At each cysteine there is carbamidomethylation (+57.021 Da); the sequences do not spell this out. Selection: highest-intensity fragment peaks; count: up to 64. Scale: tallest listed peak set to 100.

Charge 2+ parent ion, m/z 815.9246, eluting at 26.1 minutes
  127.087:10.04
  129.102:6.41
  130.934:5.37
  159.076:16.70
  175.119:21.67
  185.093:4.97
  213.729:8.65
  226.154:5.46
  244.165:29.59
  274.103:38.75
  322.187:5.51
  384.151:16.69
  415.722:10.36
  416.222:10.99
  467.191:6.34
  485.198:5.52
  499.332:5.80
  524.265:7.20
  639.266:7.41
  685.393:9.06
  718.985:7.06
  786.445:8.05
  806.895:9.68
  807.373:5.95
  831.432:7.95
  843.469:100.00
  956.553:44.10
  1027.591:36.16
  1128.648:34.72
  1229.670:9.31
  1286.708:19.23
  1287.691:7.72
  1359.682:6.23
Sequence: TGDAGTTALGTGERVPK
Posterior probability: 0.99
Calculated mass: 1629.8322 Da; Precursor mass error: +1.5 ppm; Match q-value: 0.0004; Residues whose order the peaks leave open: T1-G2, G12-E13, R14-V15, P16-K17
Ions assigned: 129.10 -> y1-H2O | 159.08 -> b2 | 226.15 -> y2-H2O | 244.17 -> y2 | 274.10 -> b3 | 384.15 -> b5-H2O | 485.20 -> b6-H2O | 499.33 -> y4 | 685.39 -> y6 | 786.45 -> y7 | 843.47 -> y8 | 956.55 -> y9 | 1027.59 -> y10 | 1128.65 -> y11 | 1229.67 -> y12 | 1286.71 -> y13

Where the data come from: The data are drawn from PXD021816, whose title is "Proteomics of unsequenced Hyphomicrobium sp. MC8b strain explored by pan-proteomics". The analysed material came from Hyphomicrobium sp. MC8b. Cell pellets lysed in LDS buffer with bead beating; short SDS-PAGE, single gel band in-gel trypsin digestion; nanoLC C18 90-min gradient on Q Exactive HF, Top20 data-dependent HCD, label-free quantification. Experimental condition: strain: MC8b; material: cells; medium: mineral minimal medium; time: exponential phase; genome: PRJEB40967. Enzyme: trypsin. The instrument used was Q Exactive HF.